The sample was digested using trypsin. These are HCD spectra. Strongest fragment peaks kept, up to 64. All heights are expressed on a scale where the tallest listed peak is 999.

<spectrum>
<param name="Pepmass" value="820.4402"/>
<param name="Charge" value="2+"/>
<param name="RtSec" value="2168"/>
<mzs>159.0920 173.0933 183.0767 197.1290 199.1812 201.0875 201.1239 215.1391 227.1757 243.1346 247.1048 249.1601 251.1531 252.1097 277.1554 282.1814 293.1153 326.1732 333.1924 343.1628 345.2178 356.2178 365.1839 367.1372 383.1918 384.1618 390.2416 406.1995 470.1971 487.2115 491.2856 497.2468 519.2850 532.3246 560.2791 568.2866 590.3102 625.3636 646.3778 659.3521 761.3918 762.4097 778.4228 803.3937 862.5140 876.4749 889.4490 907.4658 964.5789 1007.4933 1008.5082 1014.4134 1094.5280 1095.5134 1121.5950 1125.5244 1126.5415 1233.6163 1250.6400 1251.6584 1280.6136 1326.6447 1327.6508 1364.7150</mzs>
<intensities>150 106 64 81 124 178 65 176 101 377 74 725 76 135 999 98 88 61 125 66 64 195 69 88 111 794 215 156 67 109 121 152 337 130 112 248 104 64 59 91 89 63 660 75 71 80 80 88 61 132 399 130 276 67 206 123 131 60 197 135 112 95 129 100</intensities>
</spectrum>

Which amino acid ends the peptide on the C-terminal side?
It is asparagine (N).

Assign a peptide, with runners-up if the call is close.
YLIEITEPIAIHNN
Confidence in the match: 0.99

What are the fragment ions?
ion	m/z
b2	277.1554
y3	384.1618
a2	249.1601
y7	778.4228
y9	1008.5082
int(IE)	243.1346
b4	519.2850
y5	568.2866
b3	390.2416
y10	1121.5950
y11	1250.6400
int(LIE)	356.2178
int(IT)	215.1391
y4	497.2468
int(HN)	252.1097
int(PIAIH)	532.3246
int(LI-CO)	199.1812
a4	491.2856
int(LI)	227.1757
int(PIA)	282.1814
y7-NH3	761.3918
y3-NH3	367.1372
y8	907.4658
int(IT-H2O)	197.1290
y8-H2O	889.4490
int(IH)	251.1531
y2	247.1048
y11-NH3	1233.6163